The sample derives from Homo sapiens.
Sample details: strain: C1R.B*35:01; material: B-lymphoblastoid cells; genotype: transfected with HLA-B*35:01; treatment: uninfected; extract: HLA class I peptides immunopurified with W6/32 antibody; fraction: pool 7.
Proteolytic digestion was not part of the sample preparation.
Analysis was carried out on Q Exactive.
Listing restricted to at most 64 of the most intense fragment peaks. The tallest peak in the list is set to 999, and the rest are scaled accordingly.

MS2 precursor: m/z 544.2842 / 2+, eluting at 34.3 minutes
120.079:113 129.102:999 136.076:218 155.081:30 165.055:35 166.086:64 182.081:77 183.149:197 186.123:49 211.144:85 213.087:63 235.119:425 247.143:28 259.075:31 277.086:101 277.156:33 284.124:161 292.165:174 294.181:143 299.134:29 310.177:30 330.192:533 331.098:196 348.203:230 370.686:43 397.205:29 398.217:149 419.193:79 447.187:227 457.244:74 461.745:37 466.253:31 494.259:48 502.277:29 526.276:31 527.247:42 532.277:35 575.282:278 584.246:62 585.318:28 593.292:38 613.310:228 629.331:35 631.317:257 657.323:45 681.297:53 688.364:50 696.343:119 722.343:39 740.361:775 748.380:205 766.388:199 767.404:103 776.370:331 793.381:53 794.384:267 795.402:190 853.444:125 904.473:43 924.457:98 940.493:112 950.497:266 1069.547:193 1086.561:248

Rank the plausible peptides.
  HPIPGEYKF - 0.99

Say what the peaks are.
immonium F = 120.079, immonium Y = 136.076, int(PG) = 155.081, y1 = 166.086, int(PI-CO) = 183.149, int(PI) = 211.144, b2 = 235.119, y2-NH3 = 277.156, int(PGE) = 284.124, int(YK) = 292.165, y2 = 294.181, b3-H2O = 330.192, b3 = 348.203, y6^2 = 370.686, int(IPGE) = 397.205, int(PGEY) = 447.187, y3 = 457.244, b8^2 = 461.745, int(PIPGE) = 494.259, b5 = 502.277, int(PGEYK) = 575.282, b6-H2O = 613.310, b6 = 631.317, int(PIPGEY) = 657.323, y6-H2O = 722.343, y6 = 740.361, a7 = 766.388, b7-H2O = 776.370, b7 = 794.384, y7 = 853.444, b8-H2O = 904.473, y8 = 950.497

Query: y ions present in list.
y1, y2, y3, y6, y7 and y8.

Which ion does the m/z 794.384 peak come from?
m/z 794.384, ion b7, the first 7 residues (HPIPGEY), charge 1+.